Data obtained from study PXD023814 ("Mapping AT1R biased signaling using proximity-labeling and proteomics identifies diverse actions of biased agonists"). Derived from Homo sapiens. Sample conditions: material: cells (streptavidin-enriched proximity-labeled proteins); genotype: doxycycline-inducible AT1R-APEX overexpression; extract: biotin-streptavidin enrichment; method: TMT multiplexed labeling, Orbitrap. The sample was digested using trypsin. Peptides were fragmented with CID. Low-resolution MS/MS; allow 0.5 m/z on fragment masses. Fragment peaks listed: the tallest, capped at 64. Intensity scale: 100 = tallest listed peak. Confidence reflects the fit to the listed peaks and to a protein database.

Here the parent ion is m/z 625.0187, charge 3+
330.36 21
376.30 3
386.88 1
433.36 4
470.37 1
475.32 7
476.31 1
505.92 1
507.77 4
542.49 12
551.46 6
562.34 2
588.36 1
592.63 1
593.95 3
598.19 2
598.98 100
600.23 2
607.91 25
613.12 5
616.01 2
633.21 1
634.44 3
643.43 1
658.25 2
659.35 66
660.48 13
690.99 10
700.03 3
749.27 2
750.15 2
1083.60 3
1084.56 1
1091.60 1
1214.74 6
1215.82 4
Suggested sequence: [TMT6plex]-GSASTPVQGSIPEGK[TMT6plex] (confident)
Intensity explained: 84%
Source protein: Arf-GAP domain and FG repeat-containing protein 2 (AGFG2, O95081)
Position in protein: 159-173
Species: Homo sapiens
Neutral mass: 1872.034 Da
Order taken from the database: G1-G9
Annotated peaks:
y4++ 330.36
y1 376.30
y2 433.36
b9++ 507.77
b10-H2O++ 542.49
b10++ 551.46
y3 562.34
b11-H2O++ 598.98
b11++ 607.91
y4 659.35
y4 iso1 660.48
b14++ 749.27
b10-H2O 1083.60
b11 1214.74
b11 iso1 1215.82